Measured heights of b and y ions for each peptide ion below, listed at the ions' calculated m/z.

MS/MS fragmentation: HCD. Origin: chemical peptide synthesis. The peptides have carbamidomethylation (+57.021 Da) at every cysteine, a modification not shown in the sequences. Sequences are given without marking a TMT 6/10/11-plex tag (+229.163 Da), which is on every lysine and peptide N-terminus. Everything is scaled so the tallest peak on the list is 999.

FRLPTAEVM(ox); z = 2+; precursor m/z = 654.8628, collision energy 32
166.05  260 y1+ / 265.12  150 y2+ / 422.77  50 b5++ / 458.28  80 b6++ / 522.81  999 b7++ /
533.34  50 b2+ / 572.34  609 b8++ / 663.30  30 y6+ / 776.39  20 y7+ / 844.52  30 b5+ /
915.56  80 b6+ / 1044.60  440 b7+ / 1143.67  130 b8+

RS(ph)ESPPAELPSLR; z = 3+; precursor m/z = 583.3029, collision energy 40
175.12  729 y1+ / 193.64  300 b1++ / 236.65  110 y4++ / 277.14  470 b2++ / 288.20  250 y2+ /
341.66  180 b3++ / 375.24  110 y3+ / 385.18  240 b4++ / 386.27  150 b1+ / 433.70  60 b5++ /
441.76  160 y8++ / 472.29  999 y4+ / 482.23  80 b6++ / 490.28  340 y9++ / 517.75  100 b7++ /
582.27  220 b8++ / 585.37  649 y5+ / 714.41  320 y6+ / 769.34  40 b4+ / 785.45  380 y7+ /
882.50  749 y8+ / 979.56  500 y9+ / 1066.59  100 y10+ / 1163.53  20 b8+ / 1195.63  30 y11+

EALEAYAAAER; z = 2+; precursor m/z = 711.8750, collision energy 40
175.12  999 y1+ / 304.16  70 y2+ / 359.21  719 b1+ / 375.20  80 y3+ / 430.25  539 b2+ /
446.24  120 y4+ / 517.27  90 y5+ / 543.33  370 b3+ / 672.38  719 b4+ / 680.34  80 y6+ /
743.41  949 b5+ / 751.37  390 y7+ / 880.42  80 y8+ / 906.48  320 b6+ / 977.51  190 b7+ /
993.50  90 y9+ / 1048.55  60 b8+ / 1064.54  240 y10+ / 1248.63  60 b10+